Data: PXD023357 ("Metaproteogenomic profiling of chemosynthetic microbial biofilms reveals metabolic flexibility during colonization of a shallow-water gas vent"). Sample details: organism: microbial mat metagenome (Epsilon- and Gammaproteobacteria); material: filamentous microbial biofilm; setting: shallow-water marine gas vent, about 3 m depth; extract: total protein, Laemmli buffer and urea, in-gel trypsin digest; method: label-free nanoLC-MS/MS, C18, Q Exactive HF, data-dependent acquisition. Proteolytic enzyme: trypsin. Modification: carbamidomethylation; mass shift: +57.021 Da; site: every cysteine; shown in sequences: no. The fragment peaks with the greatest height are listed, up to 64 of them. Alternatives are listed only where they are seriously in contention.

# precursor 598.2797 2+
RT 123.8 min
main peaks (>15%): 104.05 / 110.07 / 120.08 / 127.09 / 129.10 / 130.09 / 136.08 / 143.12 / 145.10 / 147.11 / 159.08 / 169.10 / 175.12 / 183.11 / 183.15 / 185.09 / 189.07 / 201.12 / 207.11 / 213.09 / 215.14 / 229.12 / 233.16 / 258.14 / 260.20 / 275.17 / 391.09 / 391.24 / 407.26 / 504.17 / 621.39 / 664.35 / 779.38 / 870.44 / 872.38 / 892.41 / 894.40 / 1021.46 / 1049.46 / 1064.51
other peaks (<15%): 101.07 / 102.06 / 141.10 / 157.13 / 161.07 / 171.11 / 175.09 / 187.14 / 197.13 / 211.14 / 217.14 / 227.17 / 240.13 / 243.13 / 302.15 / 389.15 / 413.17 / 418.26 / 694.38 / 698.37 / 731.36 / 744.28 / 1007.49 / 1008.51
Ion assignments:
- 147.11: y1
- 260.20: y2
- 391.24: y3
- 664.35: y5
- 779.38: y6
- 894.40: y7
- 1007.49: y8
- 1064.51: y9
- 189.07: b2
- 302.15: b3
- 129.10: y1-H2O
- 130.09: y1-NH3
- 161.07: a2
- 389.15: internal-DCL
- 391.09: internal-DDC
- 504.17: internal-LDDC
- 104.05: imm M
Proposed sequence: MGLDDCLMLK, 99%
Formula: C49H86N12O16S3; Theoretical neutral mass: 1194.5447 Da; Matched intensity: 42%; Observed mass: 1194.545 Da; Residues whose order the peaks leave open: C6-L7